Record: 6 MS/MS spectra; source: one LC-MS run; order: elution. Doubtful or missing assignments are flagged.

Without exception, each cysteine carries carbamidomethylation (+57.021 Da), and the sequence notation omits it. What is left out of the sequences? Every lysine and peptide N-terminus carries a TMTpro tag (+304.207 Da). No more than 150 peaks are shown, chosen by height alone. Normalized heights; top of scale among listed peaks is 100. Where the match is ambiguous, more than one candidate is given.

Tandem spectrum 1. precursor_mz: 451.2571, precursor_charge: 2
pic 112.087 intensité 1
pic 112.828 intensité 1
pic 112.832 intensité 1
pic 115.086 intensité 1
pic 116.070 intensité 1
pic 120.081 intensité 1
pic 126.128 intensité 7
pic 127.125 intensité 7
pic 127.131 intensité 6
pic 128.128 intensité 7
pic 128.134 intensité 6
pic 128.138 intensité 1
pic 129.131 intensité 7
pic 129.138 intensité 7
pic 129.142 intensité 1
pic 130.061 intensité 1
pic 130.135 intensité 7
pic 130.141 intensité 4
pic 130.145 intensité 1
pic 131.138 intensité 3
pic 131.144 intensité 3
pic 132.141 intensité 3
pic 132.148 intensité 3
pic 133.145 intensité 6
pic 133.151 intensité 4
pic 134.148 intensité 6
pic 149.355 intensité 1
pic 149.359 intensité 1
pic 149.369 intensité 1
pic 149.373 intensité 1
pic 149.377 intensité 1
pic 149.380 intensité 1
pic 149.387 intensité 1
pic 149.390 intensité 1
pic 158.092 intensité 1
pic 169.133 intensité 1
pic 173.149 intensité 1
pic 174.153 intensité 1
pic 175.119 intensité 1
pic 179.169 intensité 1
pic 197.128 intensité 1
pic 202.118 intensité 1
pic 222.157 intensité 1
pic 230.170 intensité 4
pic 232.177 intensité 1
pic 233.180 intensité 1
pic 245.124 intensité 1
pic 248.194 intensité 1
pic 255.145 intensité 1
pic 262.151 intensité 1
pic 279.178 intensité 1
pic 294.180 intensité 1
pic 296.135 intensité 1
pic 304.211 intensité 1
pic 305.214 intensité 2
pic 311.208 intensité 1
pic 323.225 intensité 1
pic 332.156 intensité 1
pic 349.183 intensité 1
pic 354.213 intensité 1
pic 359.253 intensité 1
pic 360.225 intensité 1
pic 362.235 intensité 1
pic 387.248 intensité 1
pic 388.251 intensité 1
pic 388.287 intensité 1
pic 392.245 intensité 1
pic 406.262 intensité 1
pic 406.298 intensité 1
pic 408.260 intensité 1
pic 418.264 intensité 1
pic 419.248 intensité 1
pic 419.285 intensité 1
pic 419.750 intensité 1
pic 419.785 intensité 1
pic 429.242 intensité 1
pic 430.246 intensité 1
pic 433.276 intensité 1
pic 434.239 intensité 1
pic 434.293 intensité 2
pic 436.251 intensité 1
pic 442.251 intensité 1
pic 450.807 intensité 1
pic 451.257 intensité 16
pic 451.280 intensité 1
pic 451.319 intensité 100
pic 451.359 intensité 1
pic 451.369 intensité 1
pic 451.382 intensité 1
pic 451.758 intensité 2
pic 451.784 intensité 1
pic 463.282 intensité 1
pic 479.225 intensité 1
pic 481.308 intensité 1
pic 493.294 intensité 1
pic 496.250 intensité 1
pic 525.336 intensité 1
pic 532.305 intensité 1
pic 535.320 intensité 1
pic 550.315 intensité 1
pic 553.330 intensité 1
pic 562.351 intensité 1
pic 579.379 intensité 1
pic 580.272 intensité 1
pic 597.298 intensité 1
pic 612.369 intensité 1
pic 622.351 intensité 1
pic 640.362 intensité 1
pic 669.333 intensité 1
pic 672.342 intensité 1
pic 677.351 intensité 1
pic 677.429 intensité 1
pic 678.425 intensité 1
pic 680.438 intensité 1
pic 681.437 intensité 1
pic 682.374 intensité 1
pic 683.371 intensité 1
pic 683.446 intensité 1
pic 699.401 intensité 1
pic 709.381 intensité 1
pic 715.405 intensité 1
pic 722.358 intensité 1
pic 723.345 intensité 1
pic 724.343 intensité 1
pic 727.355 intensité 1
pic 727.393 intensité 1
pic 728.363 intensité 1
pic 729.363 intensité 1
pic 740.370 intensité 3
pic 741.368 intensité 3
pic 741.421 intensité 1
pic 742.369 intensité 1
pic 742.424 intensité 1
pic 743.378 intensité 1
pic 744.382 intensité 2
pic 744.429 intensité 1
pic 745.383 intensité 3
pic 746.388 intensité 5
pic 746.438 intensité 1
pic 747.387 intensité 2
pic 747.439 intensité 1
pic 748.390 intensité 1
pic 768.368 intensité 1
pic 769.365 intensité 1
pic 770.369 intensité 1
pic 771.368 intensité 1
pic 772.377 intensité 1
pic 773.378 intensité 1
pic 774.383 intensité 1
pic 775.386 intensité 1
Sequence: no peptide assigned

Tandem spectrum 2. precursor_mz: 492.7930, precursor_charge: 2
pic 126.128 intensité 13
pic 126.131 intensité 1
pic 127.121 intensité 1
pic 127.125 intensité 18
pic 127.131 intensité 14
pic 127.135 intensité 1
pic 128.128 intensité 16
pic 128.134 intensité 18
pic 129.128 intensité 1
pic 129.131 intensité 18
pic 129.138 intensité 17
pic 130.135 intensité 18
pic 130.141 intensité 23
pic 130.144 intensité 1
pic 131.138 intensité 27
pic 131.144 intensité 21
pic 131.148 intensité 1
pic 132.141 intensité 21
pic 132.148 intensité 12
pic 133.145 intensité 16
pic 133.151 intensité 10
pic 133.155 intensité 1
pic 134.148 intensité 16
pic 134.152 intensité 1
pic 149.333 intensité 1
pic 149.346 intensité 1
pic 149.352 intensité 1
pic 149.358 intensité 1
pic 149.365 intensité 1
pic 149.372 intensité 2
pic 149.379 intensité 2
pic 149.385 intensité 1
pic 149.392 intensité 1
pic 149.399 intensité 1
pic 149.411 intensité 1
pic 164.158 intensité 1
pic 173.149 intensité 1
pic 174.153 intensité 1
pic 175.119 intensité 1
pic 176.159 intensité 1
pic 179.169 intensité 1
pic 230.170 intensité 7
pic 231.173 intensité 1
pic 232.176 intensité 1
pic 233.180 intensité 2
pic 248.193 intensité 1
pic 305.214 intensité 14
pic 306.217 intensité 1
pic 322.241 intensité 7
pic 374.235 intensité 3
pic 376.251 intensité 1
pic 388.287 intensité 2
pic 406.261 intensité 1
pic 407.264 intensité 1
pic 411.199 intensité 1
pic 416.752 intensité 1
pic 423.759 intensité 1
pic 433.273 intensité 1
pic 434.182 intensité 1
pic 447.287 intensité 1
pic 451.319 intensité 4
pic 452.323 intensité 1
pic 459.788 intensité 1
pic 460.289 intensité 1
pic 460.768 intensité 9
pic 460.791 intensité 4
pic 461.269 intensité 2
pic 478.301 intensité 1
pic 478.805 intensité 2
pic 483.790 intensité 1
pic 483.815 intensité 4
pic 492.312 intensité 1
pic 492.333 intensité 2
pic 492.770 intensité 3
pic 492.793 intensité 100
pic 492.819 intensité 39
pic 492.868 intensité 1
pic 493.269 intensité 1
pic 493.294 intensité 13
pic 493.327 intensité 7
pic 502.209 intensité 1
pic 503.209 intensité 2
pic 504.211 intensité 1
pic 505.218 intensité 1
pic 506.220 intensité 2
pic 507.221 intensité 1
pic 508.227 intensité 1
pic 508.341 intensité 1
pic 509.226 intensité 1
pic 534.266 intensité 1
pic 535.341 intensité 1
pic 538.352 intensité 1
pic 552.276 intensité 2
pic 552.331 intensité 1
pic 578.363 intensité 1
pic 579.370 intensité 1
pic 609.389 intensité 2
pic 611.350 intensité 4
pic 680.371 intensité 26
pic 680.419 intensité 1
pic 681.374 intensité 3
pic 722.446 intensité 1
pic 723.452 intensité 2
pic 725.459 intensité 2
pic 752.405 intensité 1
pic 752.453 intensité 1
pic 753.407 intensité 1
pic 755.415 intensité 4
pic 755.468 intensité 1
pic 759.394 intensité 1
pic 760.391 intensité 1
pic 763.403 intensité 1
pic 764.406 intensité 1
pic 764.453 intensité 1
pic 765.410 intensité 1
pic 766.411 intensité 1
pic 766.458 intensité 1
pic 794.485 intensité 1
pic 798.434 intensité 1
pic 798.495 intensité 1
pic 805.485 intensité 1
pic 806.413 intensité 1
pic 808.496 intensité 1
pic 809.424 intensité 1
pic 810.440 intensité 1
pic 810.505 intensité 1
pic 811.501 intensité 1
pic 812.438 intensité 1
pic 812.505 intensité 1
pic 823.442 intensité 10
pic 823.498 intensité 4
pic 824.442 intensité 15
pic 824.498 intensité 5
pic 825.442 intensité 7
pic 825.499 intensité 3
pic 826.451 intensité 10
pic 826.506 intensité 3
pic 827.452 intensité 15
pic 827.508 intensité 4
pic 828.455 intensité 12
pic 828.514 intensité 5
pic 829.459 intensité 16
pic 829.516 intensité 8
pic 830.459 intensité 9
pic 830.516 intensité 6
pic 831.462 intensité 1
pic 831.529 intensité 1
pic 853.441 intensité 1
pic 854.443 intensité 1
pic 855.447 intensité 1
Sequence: unassigned

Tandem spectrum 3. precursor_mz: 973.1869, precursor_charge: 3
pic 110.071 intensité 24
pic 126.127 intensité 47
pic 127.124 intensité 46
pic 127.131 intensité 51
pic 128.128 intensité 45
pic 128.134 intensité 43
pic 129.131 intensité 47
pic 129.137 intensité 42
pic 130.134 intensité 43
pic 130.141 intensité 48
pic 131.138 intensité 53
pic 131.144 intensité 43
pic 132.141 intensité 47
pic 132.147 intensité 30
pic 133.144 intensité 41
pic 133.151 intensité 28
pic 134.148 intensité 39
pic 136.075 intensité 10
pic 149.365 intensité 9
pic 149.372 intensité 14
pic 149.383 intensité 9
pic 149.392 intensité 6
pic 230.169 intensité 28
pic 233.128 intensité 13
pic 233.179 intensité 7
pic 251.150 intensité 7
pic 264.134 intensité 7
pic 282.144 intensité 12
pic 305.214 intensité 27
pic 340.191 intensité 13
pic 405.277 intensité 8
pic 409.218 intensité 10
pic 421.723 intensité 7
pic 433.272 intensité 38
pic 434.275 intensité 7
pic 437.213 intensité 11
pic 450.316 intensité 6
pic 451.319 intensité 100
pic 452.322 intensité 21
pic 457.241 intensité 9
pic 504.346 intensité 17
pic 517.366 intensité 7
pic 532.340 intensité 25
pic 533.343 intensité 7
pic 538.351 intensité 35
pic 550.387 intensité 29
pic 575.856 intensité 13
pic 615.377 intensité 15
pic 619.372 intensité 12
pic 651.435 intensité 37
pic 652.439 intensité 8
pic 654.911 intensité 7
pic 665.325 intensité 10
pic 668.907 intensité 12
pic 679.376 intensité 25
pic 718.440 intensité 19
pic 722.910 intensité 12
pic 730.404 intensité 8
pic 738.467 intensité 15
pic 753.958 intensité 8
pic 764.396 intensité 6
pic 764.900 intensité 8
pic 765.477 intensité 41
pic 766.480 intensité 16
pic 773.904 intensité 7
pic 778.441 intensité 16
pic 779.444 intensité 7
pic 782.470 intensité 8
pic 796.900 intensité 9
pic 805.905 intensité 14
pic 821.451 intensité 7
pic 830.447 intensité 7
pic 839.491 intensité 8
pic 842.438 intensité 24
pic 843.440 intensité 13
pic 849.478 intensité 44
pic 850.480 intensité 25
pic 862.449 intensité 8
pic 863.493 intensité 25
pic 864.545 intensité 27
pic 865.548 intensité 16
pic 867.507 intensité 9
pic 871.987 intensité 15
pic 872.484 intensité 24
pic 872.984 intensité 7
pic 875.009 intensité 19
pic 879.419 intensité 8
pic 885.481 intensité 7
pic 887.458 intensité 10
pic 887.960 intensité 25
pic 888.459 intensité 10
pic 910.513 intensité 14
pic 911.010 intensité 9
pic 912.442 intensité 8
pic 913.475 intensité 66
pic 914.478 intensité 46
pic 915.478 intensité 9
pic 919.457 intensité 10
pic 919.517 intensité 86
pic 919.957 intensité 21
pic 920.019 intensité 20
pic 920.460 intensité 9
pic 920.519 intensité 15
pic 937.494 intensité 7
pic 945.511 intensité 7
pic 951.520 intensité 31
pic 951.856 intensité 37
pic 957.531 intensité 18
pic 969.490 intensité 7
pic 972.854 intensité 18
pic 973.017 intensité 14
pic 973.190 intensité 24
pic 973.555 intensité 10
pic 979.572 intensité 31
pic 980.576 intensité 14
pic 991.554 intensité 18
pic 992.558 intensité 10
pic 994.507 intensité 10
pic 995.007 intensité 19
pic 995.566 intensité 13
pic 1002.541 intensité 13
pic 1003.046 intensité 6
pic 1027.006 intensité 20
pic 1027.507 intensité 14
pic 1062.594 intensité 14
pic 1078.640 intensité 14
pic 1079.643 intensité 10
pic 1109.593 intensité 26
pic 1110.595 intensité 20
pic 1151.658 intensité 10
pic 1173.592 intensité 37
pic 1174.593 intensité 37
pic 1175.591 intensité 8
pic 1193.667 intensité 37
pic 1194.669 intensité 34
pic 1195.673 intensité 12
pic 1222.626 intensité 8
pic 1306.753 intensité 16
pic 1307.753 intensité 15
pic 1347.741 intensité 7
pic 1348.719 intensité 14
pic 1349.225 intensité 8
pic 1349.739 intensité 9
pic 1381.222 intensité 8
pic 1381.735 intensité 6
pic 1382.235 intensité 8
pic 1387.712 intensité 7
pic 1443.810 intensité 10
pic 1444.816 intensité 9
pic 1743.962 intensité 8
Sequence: no peptide assigned
Part of the spectrum fits: QVM[Oxidation]YAPYPTTHIDVDVNTVK [z=3] - y1 451.319, b2 532.340, y2 550.387, y3 651.435, b3 679.376, y4 765.477, b4 842.438, y5 864.545, b5 913.475, y6 979.572, y7 1078.640, b7 1173.592, y8 1193.667, y9 1306.753, y10 1443.810

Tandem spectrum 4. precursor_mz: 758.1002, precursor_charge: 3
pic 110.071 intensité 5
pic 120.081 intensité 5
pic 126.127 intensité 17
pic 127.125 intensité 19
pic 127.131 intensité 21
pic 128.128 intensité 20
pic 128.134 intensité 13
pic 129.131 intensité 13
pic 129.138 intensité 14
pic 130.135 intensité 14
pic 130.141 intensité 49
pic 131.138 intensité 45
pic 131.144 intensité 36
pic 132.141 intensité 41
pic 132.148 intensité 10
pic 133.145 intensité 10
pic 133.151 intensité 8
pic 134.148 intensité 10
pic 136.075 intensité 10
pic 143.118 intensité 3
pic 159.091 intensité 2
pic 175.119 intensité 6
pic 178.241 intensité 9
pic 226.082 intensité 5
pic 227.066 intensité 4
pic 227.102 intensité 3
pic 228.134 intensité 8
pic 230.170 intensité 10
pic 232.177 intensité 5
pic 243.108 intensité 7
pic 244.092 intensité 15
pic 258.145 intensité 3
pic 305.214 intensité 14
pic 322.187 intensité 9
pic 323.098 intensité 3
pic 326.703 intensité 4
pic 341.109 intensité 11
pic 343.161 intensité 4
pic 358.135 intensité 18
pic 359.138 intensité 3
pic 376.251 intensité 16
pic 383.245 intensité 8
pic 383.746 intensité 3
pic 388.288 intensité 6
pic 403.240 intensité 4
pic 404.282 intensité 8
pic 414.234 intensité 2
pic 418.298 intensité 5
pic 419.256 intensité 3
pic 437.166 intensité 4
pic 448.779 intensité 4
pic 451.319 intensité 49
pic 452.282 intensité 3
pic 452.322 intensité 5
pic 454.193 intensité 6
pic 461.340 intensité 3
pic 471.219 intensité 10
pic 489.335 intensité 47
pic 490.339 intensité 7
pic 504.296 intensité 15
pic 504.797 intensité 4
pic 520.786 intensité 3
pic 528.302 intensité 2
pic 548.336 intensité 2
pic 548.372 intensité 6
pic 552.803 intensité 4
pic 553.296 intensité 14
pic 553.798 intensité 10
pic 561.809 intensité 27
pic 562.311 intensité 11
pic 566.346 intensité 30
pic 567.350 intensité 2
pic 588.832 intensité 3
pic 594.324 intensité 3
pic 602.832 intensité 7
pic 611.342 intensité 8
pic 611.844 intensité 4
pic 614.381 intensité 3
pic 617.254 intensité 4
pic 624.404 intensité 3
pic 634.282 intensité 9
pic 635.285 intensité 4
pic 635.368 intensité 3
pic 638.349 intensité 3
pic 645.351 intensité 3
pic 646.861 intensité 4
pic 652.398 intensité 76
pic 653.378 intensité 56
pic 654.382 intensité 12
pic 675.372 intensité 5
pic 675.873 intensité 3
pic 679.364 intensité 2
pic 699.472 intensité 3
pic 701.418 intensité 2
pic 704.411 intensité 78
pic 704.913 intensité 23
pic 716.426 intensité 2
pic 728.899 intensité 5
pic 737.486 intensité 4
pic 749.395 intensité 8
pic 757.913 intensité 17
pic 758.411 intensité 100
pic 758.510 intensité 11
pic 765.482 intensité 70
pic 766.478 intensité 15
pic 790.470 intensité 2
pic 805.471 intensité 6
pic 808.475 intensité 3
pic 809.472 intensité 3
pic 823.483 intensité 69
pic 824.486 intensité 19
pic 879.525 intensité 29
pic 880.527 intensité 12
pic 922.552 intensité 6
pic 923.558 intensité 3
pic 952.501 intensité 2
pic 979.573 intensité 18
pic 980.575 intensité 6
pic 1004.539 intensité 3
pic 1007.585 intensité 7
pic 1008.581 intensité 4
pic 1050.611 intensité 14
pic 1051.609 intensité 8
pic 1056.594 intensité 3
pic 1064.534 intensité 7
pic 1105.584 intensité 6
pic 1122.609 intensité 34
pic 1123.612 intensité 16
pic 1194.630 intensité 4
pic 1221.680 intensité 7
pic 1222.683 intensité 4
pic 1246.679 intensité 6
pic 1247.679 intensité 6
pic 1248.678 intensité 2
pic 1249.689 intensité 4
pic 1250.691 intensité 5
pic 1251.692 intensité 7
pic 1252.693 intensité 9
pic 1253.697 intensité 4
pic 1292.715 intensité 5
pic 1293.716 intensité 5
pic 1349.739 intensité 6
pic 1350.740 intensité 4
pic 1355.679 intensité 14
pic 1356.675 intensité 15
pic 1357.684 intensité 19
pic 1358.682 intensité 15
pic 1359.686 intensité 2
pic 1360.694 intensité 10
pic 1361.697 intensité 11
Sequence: unidentified

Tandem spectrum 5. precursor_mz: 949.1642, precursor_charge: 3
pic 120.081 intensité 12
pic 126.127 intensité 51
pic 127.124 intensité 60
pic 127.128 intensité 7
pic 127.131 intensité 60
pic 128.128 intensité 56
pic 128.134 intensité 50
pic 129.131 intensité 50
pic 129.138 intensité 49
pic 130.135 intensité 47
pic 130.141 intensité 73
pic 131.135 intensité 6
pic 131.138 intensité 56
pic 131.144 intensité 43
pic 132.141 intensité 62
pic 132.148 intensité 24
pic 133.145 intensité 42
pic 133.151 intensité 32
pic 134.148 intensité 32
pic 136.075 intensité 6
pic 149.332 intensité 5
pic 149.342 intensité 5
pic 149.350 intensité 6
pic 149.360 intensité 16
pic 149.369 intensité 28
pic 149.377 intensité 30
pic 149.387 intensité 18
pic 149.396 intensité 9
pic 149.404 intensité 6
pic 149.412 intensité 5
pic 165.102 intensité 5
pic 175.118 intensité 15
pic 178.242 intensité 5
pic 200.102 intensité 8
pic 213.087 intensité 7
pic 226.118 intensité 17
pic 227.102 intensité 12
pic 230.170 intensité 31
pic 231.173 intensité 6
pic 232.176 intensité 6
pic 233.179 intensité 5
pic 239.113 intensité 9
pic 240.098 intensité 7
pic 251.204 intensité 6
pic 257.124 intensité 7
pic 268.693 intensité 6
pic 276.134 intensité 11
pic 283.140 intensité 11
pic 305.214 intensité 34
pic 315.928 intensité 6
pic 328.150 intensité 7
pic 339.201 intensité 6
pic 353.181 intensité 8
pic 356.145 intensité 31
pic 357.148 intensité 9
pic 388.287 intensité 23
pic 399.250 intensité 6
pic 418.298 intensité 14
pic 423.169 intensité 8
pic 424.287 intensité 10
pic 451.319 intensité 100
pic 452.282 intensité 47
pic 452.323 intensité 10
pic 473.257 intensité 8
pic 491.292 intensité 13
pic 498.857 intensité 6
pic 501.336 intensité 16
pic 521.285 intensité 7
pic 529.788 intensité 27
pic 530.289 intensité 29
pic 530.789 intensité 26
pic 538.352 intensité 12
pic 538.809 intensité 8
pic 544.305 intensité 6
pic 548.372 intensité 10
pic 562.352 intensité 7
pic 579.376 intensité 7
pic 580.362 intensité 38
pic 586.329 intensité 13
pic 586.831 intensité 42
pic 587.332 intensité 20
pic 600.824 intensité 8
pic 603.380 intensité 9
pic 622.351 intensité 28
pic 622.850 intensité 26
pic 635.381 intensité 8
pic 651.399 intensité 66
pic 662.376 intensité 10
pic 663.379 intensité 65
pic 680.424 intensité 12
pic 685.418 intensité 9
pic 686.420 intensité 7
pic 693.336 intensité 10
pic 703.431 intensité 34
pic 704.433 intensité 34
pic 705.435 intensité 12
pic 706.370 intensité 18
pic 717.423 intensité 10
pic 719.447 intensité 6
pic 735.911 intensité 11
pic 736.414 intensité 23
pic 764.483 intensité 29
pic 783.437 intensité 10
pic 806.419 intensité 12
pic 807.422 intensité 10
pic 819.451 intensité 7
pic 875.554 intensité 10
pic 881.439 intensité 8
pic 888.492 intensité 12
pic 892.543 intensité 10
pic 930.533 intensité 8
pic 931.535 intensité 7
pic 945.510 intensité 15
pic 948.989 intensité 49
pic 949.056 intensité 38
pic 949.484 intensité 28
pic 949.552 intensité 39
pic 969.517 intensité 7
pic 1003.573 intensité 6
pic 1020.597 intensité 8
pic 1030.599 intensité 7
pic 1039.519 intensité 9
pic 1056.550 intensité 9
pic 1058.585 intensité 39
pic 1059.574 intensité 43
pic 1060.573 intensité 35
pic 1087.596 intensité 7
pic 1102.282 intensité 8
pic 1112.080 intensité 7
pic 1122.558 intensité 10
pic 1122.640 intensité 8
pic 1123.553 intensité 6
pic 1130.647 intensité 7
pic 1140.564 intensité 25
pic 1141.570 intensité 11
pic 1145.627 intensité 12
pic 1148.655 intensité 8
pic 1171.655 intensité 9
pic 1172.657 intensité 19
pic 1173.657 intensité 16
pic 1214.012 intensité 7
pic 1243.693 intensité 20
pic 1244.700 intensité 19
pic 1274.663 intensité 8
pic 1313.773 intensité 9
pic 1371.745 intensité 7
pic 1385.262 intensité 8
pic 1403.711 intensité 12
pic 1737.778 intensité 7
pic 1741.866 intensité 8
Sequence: FPNPQGLSEEM[Oxidation]FQQQLAEK
Estimated confidence: 0.99
Precursor mass error: +3.3 ppm
Matched intensity: 50%
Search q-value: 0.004
Assignments:
- 120.081: immonium F
- 126.127: reporter
- 127.124: reporter
- 127.128: reporter
- 127.131: reporter
- 128.128: reporter
- 128.134: reporter
- 129.131: reporter
- 129.138: reporter
- 130.135: reporter
- 130.141: reporter
- 131.135: reporter
- 131.138: reporter
- 131.144: reporter
- 132.141: reporter
- 132.148: reporter
- 133.145: reporter
- 133.151: reporter
- 134.148: reporter
- 283.140: int(PQG)
- 305.214: intact tag
- 423.169: int(M[Oxidation]FQ)
- 424.287: a1
- 451.319: y1
- 452.282: b1
- 452.323: y1 isotope
- 562.352: y2-H2O
- 580.362: y2
- 635.381: a3
- 651.399: y3
- 663.379: b3
- 764.483: y4
- 888.492: b5
- 892.543: y5
- 945.510: b6
- 1003.573: y6-NH3
- 1020.597: y6
- 1030.599: a7
- 1058.585: b7
- 1130.647: y7-H2O
- 1140.564: y17-NH3²⁺
- 1145.627: b8
- 1148.655: y7
- 1274.663: b9
- 1403.711: b10

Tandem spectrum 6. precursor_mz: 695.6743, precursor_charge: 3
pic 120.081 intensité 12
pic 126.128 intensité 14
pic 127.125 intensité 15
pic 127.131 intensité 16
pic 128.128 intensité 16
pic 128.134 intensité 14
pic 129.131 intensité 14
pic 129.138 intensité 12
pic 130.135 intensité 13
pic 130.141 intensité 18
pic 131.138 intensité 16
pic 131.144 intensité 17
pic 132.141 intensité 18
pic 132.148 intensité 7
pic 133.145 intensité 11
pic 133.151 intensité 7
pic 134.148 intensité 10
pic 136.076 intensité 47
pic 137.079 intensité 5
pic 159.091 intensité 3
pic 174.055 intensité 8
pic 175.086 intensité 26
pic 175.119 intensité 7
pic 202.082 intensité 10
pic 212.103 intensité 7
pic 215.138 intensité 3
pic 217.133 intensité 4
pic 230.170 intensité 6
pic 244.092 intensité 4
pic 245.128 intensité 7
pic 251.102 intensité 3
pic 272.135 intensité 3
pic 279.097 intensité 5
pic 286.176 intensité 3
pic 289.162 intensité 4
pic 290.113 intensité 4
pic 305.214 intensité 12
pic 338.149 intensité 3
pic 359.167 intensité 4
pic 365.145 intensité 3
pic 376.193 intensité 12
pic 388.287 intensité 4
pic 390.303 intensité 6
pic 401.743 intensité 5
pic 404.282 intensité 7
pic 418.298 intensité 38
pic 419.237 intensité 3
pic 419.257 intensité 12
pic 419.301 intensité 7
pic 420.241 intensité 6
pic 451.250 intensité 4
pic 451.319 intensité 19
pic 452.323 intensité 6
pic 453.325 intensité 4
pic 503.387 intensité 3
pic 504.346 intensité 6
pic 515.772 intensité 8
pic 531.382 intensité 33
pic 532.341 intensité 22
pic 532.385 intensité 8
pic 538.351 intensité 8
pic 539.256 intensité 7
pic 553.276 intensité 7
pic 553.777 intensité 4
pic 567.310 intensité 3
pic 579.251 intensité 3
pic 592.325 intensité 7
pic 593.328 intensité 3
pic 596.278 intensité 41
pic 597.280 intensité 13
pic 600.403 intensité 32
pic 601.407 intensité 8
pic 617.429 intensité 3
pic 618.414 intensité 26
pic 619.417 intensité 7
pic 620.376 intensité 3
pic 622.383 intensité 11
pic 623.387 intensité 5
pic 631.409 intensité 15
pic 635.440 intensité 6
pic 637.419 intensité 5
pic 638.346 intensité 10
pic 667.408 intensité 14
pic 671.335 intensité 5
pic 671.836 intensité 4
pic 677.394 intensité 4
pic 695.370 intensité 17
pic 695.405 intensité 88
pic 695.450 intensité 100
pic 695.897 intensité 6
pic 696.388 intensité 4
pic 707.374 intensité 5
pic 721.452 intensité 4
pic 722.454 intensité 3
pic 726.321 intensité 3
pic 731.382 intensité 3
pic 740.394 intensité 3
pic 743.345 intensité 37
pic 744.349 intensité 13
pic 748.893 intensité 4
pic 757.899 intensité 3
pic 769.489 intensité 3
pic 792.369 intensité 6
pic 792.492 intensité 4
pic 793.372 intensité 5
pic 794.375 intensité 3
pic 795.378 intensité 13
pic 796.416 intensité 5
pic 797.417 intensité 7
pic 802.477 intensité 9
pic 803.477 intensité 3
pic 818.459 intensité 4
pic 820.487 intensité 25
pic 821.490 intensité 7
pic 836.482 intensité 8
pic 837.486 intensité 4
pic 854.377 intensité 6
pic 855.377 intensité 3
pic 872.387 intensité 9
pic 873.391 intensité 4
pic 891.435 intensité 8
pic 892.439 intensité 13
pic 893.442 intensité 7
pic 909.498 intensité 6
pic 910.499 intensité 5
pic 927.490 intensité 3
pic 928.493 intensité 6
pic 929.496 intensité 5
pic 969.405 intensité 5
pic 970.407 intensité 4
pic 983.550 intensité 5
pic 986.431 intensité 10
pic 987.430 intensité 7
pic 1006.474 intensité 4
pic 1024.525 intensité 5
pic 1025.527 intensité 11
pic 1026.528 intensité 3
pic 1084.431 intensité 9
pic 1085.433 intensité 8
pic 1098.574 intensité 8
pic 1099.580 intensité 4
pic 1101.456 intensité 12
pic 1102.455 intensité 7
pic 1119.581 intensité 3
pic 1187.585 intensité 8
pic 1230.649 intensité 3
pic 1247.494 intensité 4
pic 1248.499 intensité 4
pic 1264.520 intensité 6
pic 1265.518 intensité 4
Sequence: no peptide assigned

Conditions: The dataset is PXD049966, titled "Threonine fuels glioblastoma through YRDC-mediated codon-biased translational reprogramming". Sample from Homo sapiens. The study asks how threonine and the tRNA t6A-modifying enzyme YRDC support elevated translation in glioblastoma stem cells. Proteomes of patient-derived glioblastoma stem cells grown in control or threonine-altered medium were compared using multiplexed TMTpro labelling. enzyme=trypsin. The measurements used Orbitrap Fusion Lumos as the mass spectrometer and HCD for fragmentation.